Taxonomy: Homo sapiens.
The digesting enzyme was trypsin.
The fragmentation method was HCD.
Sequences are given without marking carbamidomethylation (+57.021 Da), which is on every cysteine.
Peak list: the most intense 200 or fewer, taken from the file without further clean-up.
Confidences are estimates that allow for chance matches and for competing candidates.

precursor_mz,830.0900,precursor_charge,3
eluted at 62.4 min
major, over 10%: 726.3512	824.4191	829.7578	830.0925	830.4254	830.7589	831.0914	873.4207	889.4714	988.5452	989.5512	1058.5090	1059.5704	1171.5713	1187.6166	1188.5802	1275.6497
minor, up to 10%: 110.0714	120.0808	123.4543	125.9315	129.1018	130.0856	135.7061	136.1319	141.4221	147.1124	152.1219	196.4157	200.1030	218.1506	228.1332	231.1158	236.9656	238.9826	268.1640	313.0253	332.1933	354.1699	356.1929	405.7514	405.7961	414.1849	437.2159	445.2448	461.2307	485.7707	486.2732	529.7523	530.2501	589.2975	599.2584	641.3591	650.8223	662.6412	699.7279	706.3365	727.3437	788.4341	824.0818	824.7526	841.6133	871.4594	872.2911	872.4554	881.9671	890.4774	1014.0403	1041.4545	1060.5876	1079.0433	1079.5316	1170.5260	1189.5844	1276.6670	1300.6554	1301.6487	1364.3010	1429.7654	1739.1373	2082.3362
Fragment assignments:
  110.0714 H immonium
  120.0808 F immonium
  129.1018 y1-18
  130.0856 y1-17
  147.1124 y1
  200.1030 internal-AQ
  218.1506 y2
  332.1933 y3
  437.2159 y7^2
  445.2448 b7^2
  461.2307 y4
  485.7707 b8-18^2
  486.2732 b8-18^2 M+1
  529.7523 y9^2
  530.2501 y9^2 M+1
  589.2975 y5
  641.3591 b5
  650.8223 y11^2
  706.3365 y12-17^2
  726.3512 y6
  788.4341 b6
  824.0818 precursor-17^3
  824.4191 precursor-17^3 M+1
  824.7526 precursor-17^3 M+2
  829.7578 precursor^3
  830.0925 precursor^3 M+1
  830.4254 precursor^3 M+2
  830.7589 precursor^3 M+3
  871.4594 b7-18
  872.4554 b7-18 M+1
  873.4207 y7
  889.4714 b7
  890.4774 b7 M+1
  988.5452 b8
  989.5512 b8 M+1
  1014.0403 b17^2
  1041.4545 y9-17
  1058.5090 y9
  1059.5704 b9
  1170.5260 y10-17
  1187.6166 y20^2
  1429.7654 b12
Matches: {"IRELEFTVAQLEGQFHQENAK as its M+1 isotope": "85%"}
Elemental formula: C110H171N31O35; Protein: KN motif and ankyrin repeat domain-containing protein 4 (KANK4, Q5T7N3); Precursor neutral mass: 2487.248 Da (M+1 peak); Order taken from the database: R2-E5, L11-E12, G13-Q14